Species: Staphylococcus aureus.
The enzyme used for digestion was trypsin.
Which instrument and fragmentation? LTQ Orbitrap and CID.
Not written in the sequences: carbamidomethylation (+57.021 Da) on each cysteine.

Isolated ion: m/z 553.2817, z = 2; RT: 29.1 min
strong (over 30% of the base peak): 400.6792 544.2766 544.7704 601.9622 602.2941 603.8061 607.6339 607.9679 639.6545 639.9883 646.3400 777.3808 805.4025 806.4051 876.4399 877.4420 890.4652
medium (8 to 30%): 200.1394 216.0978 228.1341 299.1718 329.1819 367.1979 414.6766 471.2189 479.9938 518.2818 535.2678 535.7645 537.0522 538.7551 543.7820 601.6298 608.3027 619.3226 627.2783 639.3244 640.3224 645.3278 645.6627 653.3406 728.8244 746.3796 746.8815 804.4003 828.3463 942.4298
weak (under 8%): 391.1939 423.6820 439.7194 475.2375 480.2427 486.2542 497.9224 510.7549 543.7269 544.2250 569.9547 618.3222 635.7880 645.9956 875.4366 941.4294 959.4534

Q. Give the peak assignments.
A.
b2	216.0978
b3	329.1819
y4	518.2818
p-18^2+	544.2766
p-17^2+	544.7704
y5	646.3400
y6	777.3808
y7	890.4652
b8-17	942.4298
b8	959.4534

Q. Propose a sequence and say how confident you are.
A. TNLMQELEK
Match confidence: 0.99

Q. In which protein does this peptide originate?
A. Signal recognition particle receptor FtsY (ftsY, A0ABD6JHV9), residues 284 to 292; the same sequence is also encoded elsewhere (other genes: 1).

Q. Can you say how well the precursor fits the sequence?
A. +0.3 ppm, based on a calculated m/z of 553.2815.